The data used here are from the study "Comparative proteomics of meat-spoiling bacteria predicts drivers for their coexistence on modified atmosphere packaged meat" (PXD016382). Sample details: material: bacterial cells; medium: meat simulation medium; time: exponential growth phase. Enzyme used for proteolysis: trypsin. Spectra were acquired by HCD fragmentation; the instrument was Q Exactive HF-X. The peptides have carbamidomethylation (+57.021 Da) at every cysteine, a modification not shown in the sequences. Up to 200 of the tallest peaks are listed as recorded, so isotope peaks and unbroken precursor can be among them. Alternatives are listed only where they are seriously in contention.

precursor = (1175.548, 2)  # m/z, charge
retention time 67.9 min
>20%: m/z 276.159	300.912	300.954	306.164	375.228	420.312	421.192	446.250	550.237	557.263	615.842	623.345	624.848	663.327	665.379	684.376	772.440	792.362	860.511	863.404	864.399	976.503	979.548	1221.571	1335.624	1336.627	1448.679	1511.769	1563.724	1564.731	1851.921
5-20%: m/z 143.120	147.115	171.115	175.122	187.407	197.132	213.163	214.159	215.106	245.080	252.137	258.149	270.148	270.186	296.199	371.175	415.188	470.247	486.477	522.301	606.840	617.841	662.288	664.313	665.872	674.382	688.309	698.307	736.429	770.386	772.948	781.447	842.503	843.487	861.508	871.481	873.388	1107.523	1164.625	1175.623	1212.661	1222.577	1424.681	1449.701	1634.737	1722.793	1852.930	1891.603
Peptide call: GLVDEDSADLNNMIAELEDMR (99%)
Backbone bonds with an ion: 15 of 20
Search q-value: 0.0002
Precursor neutral mass: 2349.081 Da
Peaks accounted for: 143.120 -> a2 | 171.115 -> b2 | 175.122 -> y1 | 270.186 -> b3 | 306.164 -> y2 | 421.192 -> y3 | 550.237 -> y4 | 663.327 -> y5 | 698.307 -> b7-H2O | 792.362 -> y6 | 863.404 -> y7 | 976.503 -> y8 | 1107.523 -> y9 | 1221.571 -> y10 | 1222.577 -> y10 isotope | 1335.624 -> y11 | 1336.627 -> y11 isotope | 1448.679 -> y12 | 1563.724 -> y13 | 1564.731 -> y13 isotope